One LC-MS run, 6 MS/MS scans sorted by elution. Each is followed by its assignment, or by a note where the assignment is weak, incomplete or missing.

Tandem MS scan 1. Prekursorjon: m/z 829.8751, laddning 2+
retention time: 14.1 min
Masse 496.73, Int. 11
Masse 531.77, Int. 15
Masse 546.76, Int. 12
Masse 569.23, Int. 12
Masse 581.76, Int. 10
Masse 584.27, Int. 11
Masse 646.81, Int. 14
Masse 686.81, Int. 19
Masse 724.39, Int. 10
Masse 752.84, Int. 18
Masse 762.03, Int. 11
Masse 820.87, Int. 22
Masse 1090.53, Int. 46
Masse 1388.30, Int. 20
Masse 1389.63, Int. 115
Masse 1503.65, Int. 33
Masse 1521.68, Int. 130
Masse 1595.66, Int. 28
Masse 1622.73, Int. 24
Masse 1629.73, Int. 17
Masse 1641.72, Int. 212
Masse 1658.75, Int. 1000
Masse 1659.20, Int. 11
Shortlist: none found

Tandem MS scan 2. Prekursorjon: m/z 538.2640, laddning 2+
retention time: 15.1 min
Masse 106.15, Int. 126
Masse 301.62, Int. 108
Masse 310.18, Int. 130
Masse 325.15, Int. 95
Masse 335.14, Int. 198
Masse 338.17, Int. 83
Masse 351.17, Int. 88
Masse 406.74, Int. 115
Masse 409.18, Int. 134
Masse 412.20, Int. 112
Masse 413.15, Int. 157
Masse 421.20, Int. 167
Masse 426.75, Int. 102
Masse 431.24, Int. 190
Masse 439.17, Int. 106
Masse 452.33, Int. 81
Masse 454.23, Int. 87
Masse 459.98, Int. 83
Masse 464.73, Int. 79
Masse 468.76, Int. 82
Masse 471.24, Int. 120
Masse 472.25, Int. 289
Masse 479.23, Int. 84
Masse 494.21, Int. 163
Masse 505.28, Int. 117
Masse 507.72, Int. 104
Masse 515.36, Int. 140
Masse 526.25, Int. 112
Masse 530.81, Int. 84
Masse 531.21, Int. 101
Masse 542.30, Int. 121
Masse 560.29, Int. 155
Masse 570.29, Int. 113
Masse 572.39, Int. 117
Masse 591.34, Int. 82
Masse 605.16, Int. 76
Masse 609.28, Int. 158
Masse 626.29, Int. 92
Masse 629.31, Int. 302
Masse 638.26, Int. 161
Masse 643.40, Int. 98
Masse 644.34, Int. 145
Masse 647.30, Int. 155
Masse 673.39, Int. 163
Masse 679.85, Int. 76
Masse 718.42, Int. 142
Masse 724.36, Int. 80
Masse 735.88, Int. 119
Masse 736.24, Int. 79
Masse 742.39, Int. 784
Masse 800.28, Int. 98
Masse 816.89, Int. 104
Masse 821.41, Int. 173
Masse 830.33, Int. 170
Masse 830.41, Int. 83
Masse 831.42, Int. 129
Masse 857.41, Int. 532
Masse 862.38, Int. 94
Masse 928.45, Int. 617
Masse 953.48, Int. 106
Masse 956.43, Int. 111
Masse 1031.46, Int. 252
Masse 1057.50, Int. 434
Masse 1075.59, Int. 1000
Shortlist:
1. FADLS(-h2o)EAANR [low, 45%]
2. FADLSE(-h2o)AANR [low, 40%]
Explained peaks (best match):
ion	m/z
y_4	431.24
y_9 2+	464.73
y_6	629.31
y_7	742.39
y_8	857.41
y_9	928.45

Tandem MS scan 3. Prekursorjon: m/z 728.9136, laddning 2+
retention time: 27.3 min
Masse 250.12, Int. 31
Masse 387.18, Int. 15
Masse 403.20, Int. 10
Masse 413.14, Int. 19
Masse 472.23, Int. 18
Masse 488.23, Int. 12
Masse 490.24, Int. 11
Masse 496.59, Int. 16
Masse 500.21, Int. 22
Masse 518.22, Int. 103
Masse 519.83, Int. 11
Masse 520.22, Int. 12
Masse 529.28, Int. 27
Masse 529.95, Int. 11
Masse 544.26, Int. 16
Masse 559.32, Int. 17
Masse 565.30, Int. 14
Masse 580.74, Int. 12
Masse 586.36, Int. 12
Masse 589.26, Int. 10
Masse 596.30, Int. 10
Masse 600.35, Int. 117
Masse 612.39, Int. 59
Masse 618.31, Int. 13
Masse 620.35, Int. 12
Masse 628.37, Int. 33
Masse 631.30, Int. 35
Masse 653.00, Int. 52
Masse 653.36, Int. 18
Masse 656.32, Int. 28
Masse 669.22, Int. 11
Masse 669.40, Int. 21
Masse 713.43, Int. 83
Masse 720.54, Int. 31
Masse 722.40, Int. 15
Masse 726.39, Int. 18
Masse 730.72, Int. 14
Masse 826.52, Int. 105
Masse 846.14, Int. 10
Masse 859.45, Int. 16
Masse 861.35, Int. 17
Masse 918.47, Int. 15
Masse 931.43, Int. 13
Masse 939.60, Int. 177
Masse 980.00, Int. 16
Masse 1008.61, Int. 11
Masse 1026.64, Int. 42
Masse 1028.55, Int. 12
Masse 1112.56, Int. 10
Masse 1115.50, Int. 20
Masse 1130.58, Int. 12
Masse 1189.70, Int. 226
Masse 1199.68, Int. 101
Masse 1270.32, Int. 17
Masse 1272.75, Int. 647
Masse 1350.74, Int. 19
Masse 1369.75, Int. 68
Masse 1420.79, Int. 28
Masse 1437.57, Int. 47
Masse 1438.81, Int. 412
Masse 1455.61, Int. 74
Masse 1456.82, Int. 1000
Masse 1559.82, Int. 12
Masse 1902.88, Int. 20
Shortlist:
1. QLEM(ox)ILNK(cam)PGLK [very low, 35%]
Explained peaks:
ion	m/z
b_4-H2O	500.21
b_4	518.22
b_5	631.30
y_6	713.43
b_6-H2O	726.39
y_7	826.52
y_8	939.60
precursor	1456.82

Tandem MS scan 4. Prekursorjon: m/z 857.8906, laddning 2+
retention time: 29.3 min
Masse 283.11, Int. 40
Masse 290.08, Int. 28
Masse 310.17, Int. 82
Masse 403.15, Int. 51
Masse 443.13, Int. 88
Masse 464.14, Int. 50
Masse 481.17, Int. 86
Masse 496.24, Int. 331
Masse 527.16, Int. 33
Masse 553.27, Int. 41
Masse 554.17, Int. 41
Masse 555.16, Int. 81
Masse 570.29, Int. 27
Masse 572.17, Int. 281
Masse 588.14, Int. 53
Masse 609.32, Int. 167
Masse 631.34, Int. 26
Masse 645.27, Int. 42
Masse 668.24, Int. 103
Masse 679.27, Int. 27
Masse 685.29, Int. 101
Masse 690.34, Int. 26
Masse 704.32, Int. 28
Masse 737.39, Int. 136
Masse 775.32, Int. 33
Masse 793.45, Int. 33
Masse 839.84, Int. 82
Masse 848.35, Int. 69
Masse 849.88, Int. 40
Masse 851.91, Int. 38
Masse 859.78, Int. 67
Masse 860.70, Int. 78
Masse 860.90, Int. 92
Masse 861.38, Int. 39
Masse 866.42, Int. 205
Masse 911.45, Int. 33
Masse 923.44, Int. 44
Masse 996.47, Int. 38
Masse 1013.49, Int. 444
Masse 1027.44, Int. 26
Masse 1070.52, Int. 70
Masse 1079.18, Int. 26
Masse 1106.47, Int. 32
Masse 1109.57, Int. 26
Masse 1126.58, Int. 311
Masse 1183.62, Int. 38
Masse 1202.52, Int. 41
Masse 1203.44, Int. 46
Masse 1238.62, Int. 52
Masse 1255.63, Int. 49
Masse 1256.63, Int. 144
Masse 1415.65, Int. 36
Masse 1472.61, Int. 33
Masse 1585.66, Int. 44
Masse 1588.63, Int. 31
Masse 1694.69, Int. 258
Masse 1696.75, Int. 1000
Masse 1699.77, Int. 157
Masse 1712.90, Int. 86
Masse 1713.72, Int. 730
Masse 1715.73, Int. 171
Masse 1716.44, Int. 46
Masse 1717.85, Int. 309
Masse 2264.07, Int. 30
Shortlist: none found

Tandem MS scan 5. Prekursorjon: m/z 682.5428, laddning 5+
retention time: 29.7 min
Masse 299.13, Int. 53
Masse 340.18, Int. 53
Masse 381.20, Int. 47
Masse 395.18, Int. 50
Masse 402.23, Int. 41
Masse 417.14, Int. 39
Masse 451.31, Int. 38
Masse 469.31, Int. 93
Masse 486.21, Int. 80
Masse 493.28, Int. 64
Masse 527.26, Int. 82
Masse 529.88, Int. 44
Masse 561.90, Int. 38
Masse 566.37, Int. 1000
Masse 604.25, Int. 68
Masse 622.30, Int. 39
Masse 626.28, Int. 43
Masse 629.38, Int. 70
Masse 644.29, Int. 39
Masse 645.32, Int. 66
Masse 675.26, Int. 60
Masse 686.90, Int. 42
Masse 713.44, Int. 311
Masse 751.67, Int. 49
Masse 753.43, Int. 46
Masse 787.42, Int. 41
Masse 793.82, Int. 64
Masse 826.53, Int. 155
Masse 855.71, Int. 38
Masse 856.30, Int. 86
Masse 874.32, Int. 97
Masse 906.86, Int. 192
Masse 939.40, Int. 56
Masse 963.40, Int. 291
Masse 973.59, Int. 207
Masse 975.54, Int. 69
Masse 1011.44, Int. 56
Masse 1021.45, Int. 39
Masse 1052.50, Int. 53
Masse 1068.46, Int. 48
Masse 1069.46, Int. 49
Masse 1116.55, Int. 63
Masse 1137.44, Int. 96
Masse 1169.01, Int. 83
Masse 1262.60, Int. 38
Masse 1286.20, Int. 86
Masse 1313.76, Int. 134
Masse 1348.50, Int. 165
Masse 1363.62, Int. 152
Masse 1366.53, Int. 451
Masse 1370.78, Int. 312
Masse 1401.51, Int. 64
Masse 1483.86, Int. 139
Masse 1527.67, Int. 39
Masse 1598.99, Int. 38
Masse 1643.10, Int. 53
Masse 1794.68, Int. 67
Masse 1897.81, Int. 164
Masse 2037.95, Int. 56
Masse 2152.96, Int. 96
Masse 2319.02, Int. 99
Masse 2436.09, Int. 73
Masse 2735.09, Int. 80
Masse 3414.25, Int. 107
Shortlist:
1. VESKYGPPC(cam)PSC(cam)PAPEFLGGPSVFLFPPKPK with a sodium ion in place of a proton (+21.982 Da); the site is not settled [low, 40%]
Explained peaks:
ion	m/z
internal-GGPS	299.13
b_7 2+	381.20
y_4	469.31
y_5	566.37
y_6	713.44
y_7	826.53
b_17 2+	963.40
y_8	973.59
y_18 2+	975.54
b_18-NH3 2+	1011.44
b_20-NH3 2+	1068.46
b_22 2+	1169.01
y_12	1313.76
y_13	1370.78
y_14	1483.86
b_20	2152.96
b_22-H2O	2319.02
b_23	2436.09

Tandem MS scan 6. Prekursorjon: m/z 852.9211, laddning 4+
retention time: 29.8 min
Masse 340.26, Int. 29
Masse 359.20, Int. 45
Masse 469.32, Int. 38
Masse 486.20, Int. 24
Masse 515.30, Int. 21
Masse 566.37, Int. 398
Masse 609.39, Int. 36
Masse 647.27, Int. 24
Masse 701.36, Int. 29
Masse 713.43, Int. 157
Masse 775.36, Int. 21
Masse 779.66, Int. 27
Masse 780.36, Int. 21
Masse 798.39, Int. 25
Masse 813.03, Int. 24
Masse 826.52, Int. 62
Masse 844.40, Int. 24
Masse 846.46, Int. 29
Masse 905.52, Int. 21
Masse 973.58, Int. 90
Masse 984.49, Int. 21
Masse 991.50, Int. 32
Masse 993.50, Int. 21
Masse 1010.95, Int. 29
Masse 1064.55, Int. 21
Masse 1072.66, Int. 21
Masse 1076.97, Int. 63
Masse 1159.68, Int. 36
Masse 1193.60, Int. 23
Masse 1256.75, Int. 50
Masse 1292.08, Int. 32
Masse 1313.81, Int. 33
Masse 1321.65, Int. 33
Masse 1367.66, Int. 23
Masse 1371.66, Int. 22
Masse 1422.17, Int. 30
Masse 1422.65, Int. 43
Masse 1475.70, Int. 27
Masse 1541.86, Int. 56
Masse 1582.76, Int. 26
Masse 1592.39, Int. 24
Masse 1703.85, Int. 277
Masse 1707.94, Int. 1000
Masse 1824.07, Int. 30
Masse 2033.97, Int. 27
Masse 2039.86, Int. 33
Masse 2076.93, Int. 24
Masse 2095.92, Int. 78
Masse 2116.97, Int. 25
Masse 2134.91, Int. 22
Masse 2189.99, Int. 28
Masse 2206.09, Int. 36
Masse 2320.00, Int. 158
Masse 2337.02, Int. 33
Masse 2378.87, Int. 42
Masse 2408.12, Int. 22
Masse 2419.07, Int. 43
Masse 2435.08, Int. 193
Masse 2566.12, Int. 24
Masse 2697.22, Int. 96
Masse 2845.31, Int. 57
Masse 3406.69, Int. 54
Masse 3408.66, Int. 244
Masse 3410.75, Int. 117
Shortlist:
1. VESKYGPPC(cam)PSC(cam)PAPEFLGGPSVFLFPPKPK + a sodium ion in place of a proton (+21.982 Da) (site open) [low, 40%]
Explained peaks:
ion	m/z
y_4	469.32
y_5	566.37
y_6	713.43
y_7	826.52
y_8	973.58
b_18-H2O 2+	1010.95
y_9	1072.66
b_20 2+	1076.97
y_10	1159.68
y_11	1256.75
b_24 2+	1292.08
b_26 2+	1422.17
b_19	2095.92
b_20-H2O	2134.91
b_22-NH3	2320.00
b_22	2337.02
b_23-NH3	2419.07
b_24-NH3	2566.12
precursor	3408.66

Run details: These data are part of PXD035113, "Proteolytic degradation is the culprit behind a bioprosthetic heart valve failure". This sample is of Homo sapiens origin. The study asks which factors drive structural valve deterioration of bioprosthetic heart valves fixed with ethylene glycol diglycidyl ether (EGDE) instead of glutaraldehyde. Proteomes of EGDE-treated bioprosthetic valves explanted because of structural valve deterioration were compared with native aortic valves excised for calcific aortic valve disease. Leaflet tissue homogenised in T-PER with protease inhibitors, acetone precipitation, urea, DTT/iodoacetamide, trypsin digestion, C18 ZipTip desalting; nanoUHPLC C18 (Bruker Fifteen column), timsTOF Pro DDA-PASEF, positive mode. Peptides were produced with trypsin as the protease.